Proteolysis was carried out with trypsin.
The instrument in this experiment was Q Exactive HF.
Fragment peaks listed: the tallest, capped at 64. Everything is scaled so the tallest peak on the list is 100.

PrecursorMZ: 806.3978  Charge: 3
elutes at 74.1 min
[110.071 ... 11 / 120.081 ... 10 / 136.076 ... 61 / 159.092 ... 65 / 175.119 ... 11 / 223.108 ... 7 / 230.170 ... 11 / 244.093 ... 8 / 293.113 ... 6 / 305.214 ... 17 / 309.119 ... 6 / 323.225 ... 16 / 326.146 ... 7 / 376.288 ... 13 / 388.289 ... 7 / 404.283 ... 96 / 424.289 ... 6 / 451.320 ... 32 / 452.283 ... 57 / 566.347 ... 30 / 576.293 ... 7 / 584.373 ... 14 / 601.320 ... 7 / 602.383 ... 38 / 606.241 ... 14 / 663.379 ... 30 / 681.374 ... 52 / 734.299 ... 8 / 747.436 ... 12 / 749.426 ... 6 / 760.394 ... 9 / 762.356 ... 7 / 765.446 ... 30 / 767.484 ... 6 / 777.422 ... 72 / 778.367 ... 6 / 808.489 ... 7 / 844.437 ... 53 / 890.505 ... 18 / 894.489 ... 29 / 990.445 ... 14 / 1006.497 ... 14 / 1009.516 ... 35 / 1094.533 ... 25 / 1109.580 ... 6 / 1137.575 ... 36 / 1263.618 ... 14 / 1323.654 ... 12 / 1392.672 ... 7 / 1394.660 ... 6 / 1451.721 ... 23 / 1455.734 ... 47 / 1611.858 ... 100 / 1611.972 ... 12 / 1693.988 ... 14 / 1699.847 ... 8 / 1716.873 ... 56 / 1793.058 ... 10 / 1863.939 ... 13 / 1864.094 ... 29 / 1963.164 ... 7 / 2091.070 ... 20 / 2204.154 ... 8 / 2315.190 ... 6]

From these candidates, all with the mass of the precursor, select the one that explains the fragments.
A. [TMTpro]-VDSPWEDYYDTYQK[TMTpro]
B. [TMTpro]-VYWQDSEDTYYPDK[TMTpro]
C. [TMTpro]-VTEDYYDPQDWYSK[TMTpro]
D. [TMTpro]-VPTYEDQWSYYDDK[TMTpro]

Answer: D, [TMTpro]-VPTYEDQWSYYDDK[TMTpro].

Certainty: 99%
Assigned peaks: imm(Y) (136.076); imm(W) (159.092); int DQ (244.093); int YE (293.113); tag ion (305.214); a1 (376.288); b1 (404.283); y1 (451.320); y2 (566.347); b3-H2O (584.373); b3 (602.383); int PTYED (606.241); y3 (681.374); int PTYEDQ (734.299); b4-H2O (747.436); y9^2+ (762.356); b4 (765.446); y4 (844.437); b5 (894.489); b6 (1009.516); y6 (1094.533); a7 (1109.580); b7 (1137.575); b8 (1323.654); b9-H2O (1392.672)